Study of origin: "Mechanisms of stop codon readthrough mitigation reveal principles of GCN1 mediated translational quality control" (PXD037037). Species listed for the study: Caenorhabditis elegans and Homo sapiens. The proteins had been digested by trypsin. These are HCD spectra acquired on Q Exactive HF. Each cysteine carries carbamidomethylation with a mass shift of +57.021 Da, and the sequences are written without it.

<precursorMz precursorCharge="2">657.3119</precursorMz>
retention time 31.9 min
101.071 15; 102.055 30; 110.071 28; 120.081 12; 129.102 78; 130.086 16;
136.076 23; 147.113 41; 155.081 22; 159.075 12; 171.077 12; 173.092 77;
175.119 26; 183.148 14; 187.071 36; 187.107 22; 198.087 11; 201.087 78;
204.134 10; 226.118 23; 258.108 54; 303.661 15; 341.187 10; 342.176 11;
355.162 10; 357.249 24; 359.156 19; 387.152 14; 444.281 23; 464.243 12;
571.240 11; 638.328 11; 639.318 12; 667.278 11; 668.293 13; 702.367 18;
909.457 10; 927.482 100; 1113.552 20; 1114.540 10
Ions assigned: {"147.113": "y1 +K", "357.249": "y3 +PL", "444.281": "y4 +S", "702.367": "y6 +EE", "927.482": "y8 +PQ", "464.243": "y8++", "1113.552": "y10 +GE", "201.087": "b2 +AE", "258.108": "b3 +G", "387.152": "b4 +E", "129.102": "y1-H2O", "130.086": "y1-NH3", "173.092": "a2", "359.156": "a4", "159.075": "int(EG-CO)", "187.071": "int(EG)", "226.118": "int(PQ)", "355.162": "int(EPQ)", "571.240": "int(PQEES)", "668.293": "int(PQEESP)", "101.071": "Imm-Q", "102.055": "Imm-E"}
Leading candidate: AEGEPQEESPLK
Chance of being right: 99%
Alternative assignments: none in contention
PTMs: none
Formula: C55H88N14O23
Calculated monoisotopic mass: 1312.6147 Da
Share of listed intensity explained: 73%
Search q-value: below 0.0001
Source protein: Bcl-2-associated transcription factor 1 (BCLAF1, Q9NYF8)
Position in protein: 169-180
Stretches of unproven order: A1-E2, P5-Q6, P10-L11